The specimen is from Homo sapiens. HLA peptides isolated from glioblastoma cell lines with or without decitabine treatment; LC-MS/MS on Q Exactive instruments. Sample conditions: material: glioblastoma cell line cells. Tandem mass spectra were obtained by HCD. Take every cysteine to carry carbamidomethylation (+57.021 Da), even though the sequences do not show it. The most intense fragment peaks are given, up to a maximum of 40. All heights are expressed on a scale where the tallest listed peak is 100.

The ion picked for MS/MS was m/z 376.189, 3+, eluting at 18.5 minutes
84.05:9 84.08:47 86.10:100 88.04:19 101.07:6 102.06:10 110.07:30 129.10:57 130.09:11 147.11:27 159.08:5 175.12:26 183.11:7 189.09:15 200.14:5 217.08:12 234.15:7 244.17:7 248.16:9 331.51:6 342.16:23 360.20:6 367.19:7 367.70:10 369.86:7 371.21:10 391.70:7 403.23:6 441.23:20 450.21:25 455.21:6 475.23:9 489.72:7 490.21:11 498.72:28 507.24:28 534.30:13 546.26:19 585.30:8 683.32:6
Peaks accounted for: y1 = 147.11, y2 = 248.16, y5 = 585.30, y8^2+ = 450.21, y9^2+ = 507.24, y1-H2O = 129.10, y1-NH3 = 130.09, y9-NH3^2+ = 498.72, a2 = 200.14, immonium E-H2O = 84.05, immonium K-NH3 = 84.08, immonium L/I = 86.10, immonium Q = 101.07, immonium E = 102.06, immonium H = 110.07
Putative peptide: LNGEQHEATK
Estimated probability: 99%
Mods: none; Chemical formula: C46H75N15O18; Monoisotopic mass: 1125.5415 Da; Matched intensity: 60%; Protein match: Tetratricopeptide repeat protein 21B (TTC21B, Q7Z4L5); Organism: Homo sapiens; Order taken from the database: G3-Q5, H6-A8
Likely co-fragmented peptide: DKVVHADNAR, 3+, precursor 375.53. Ions: y1 = 175.12, y3 = 360.20, y4 = 475.23, y5 = 546.26, y6 = 683.32